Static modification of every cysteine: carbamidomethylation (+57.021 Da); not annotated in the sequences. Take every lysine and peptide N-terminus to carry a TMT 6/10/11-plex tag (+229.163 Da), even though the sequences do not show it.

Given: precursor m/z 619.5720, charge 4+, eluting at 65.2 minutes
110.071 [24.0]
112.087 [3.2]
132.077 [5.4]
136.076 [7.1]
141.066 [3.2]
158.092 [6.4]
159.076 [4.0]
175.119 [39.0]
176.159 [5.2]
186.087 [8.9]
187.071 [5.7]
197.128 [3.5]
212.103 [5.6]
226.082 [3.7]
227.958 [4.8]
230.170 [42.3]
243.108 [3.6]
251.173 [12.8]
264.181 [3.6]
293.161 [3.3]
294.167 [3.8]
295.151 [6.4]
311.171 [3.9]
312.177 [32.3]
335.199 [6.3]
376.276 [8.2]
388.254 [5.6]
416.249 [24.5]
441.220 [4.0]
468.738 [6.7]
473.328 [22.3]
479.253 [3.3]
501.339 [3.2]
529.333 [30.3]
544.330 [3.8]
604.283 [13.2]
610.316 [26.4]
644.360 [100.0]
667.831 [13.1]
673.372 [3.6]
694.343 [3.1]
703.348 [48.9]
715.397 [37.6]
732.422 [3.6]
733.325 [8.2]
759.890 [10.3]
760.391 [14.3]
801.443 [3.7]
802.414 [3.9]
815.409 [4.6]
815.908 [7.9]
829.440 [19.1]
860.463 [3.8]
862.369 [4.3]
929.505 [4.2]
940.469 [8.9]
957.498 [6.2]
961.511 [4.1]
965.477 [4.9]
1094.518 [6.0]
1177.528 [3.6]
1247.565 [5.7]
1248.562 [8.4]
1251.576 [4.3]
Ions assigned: 175.119 [y1], 312.177 [y2], 441.220 [y3], 604.283 [y4], 733.325 [y5], 862.369 [y6], 610.316 [y7^2], 667.831 [y8^2], 703.348 [y9^2], 759.890 [y10^2], 416.249 [b1], 529.333 [b2], 644.360 [b3], 715.397 [b4], 829.440 [b5], 957.498 [b6], 158.092 [y1-NH3], 294.167 [y2-H2O], 295.151 [y2-NH3], 694.343 [y9-H2O^2], 815.409 [y11-NH3^2], 940.469 [b6-NH3], 388.254 [a1], 501.339 [a2], 801.443 [a5], 929.505 [a6], 159.076 [int DA-CO], 186.087 [int AN], 187.071 [int DA], 243.108 [int NQ], 544.330 [int ADK], 673.372 [int ADKE], 110.071 [imm(H)], 112.087 [imm(R-NH3)], 136.076 [imm(Y)], 230.170 [tag ion], 760.391 [y10^2 M+1], 815.908 [y11-NH3^2 M+1]
Call: WLDANQLADKEEYEHR
Conf.: very strong
Runners-up: nothing close
Modifications: only the fixed ones
Chemical formula: C104[13C]8H169N27[15N]2O34
Calculated monoisotopic mass: 2474.2596 Da
Precursor mass error: -0.3 ppm
Share of listed intensity explained: 80%
Source protein: Heat shock 70 kDa protein cognate 4 (Hsc70-4, P11147)
Position in protein: 580-595
Protein's organism: Drosophila melanogaster
Measured neutral mass: 2474.259 Da
Order not shown by the fragments: none

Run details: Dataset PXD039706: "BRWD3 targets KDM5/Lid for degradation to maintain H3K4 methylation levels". The sample is from Drosophila melanogaster. Recorded for this sample: material: embryos; time: 18-24 h after egg laying; extract: anti-HA immunoprecipitation; mixed conditions: BRWD3-HA IP and Oregon-R control IP, 3 replicates each. For digestion, trypsin was used. Spectra were acquired by HCD fragmentation; the instrument was Orbitrap Fusion.